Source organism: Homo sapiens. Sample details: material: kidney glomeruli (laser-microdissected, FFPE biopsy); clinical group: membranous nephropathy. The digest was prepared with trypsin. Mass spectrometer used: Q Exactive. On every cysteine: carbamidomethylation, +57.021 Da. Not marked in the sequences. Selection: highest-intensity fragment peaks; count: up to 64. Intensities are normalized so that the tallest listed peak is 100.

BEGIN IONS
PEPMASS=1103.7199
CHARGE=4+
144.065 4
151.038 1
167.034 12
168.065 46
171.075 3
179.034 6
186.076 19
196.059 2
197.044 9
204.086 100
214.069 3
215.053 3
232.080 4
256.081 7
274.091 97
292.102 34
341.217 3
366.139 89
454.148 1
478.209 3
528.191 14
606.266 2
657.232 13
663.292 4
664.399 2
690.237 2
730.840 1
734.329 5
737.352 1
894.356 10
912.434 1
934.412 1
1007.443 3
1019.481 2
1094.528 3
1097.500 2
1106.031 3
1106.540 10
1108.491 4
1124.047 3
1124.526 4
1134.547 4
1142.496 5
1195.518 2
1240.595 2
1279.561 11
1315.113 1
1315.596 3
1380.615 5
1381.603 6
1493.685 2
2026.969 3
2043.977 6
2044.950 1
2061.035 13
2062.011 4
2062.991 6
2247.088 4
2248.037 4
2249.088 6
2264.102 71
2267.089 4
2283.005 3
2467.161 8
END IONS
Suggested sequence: QLVLN[Glycan:HexNAc4Hex5Fuc1NeuAc2]LTGNTLCAGGASDEK [90%]
Formula: C175H291N31O97S
Calculated mass: 4410.8512 Da
Mass error: -0.2 ppm
Matched intensity: 79%
Source protein: Podocalyxin (PODXL, O00592)
Location: 356-375
Protein's organism: Homo sapiens
Measured neutral mass: 4410.850 Da
Stretches of unproven order: Q1-V3, L4-N5, G8-N9, G15-A16, S17-K20
Fragment matches:
478.21,y4+
606.27,y6+
663.29,y7+
734.33,y8+
894.36,y9+
1007.44,y10+
1108.49,y11+
1279.56,y13+
1380.62,y14+
1493.69,y15+
341.22,b3+
664.40,b6-NH3+
144.07,HexNAc fragment
168.07,HexNAc-2H2O
186.08,HexNAc-H2O
204.09,HexNAc
274.09,NeuAc-H2O
292.10,NeuAc
366.14,HexHexNAc
528.19,Hex2HexNAc
657.23,HexHexNAcNeuAc
1315.11,Y3++
2061.04,Y0+
2264.10,Y1+
2467.16,Y2+